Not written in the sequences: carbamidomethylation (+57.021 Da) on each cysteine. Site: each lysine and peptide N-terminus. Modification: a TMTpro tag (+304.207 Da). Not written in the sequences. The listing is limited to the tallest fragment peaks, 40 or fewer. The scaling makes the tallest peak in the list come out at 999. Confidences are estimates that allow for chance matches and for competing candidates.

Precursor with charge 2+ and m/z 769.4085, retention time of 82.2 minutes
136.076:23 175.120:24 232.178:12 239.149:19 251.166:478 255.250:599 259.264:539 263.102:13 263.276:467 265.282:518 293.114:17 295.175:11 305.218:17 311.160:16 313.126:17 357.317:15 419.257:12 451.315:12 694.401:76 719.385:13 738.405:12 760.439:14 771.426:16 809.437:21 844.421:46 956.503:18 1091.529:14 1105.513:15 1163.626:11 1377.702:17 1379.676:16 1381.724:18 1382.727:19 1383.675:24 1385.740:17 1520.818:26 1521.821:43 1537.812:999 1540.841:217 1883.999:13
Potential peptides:
1. NYFDGEGK (confidence 0.90)
PTMs: only the fixed ones | Chemical formula: C57[13C]14H106N12[15N]4O21 | Mass error: -2.9 ppm | Matched intensity: 27% | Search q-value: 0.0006 | Organism: Cricetulus griseus | Observed mass: 1536.802 Da
Fragment ions:
| m/z | ion |
|---|---|
| 136.076 | immonium Y |
| 419.257 | b1 |
| 451.315 | y1 |
| 694.401 | y4 |
| 809.437 | y5 |
| 844.421 | b4 |
| 956.503 | y6 |
| 1537.812 | parent |

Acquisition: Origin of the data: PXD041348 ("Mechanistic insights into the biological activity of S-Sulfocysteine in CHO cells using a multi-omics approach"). Organism of origin: Cricetulus griseus. The sample: run type: fraction series; strain: CHO-K1 GS; material: cells; extract: tryptic peptides, high pH reversed-phase fraction; fraction: fraction 2. Proteins were proteolysed with trypsin. Mass spectrometer used: timsTOF Pro.